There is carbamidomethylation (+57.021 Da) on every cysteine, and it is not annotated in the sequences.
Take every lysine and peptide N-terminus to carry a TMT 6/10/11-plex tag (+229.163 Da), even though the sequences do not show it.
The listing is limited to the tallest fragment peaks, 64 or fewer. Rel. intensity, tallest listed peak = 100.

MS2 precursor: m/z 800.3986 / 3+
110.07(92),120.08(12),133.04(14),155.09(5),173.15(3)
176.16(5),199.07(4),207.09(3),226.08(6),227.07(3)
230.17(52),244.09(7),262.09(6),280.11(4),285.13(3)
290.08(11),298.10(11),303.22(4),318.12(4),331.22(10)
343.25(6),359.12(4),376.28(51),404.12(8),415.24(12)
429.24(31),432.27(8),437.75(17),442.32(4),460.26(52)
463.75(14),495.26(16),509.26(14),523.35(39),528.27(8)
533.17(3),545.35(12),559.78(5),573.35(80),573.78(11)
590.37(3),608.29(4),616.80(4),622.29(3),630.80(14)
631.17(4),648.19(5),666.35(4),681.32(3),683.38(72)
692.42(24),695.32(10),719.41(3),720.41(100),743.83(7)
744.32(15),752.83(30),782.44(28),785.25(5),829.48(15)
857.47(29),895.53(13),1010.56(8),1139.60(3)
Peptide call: TELFHCENEDLVCFK, firm
PTMs: only the fixed ones
Calculated mass: 2398.1703 Da
Cleavages seen: 14 of 14
Organism: Mus musculus
Annotated peaks: 110.07 -> H immonium, 120.08 -> F immonium, 133.04 -> C(cam) immonium, 226.08 -> internal EN-H2O, 230.17 -> cleaved tag, 244.09 -> internal EN, 262.09 -> internal CE-CO, 285.13 -> internal FH, 290.08 -> internal CE, 298.10 -> internal HC, 303.22 -> a_1+, 331.22 -> b_1+, 359.12 -> internal NED, 376.28 -> y_1+, 404.12 -> internal CEN, 429.24 -> b_5++, 432.27 -> a_2+, 460.26 -> b_2+, 509.26 -> b_6++, 523.35 -> y_2+, 533.17 -> internal CENE, 545.35 -> a_3+, 573.35 -> b_3+, 573.78 -> b_7++, 622.29 -> b_8-NH3++, 630.80 -> b_8++, 666.35 -> y_3-NH3+, 683.38 -> y_3+, 692.42 -> a_4+, 695.32 -> b_9++, 720.41 -> b_4+, 743.83 -> b_10-H2O++, 744.32 -> b_10-NH3++, 752.83 -> b_10++, 782.44 -> y_4+, 829.48 -> a_5+, 857.47 -> b_5+, 895.53 -> y_5+, 1010.56 -> y_6+, 1139.60 -> y_7+

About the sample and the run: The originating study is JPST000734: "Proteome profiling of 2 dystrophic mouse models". The sample was prepared from Mus musculus. Sample conditions: strain: C57BL/6 background; material: tibialis anterior muscle; health: mixed: healthy and Duchenne muscular dystrophy models; multiplexed genotypes: wild type, mdx, mdx52 (3 mice each); fraction: IEF fraction 40. The protein sample was treated with trypsin for digestion. Spectra from Q Exactive, fragmentation method HCD.